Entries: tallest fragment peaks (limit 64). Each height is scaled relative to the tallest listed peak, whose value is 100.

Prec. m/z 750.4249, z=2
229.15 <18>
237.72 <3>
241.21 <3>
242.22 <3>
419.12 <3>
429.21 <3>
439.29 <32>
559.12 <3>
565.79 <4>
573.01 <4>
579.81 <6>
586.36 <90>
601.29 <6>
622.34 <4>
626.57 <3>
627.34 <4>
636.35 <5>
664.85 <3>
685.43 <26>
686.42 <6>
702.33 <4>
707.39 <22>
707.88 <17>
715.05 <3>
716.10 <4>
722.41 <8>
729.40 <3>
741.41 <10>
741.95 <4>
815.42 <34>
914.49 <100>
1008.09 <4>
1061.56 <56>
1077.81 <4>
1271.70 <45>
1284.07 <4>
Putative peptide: AAEKNSTIVFPLPI, 99%
Mods: none
Molecular formula: C70H114N16O20
Intensity explained: 77%
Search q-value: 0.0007
Precursor neutral mass: 1498.835 Da
Order taken from the database: A1-S6, P13-I14
Assigned peaks: 229.15 is y2 | 439.29 is y4 | 579.81 is b11 2+ | 586.36 is y5 | 601.29 is b6 | 627.34 is b12-H2O 2+ | 636.35 is b12 2+ | 685.43 is y6 | 702.33 is b7 | 815.42 is b8 | 914.49 is b9 | 1061.56 is b10 | 1271.70 is b12

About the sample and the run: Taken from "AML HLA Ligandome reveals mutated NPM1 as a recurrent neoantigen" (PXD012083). Derived from Homo sapiens. Conditions of this sample: material: peripheral blood mononuclear cells; clinical group: acute myeloid leukemia; extract: HLA-bound peptides (immunoprecipitation). Was there a digestion step? No, the peptides were measured without protease treatment. Fragmentation by CID.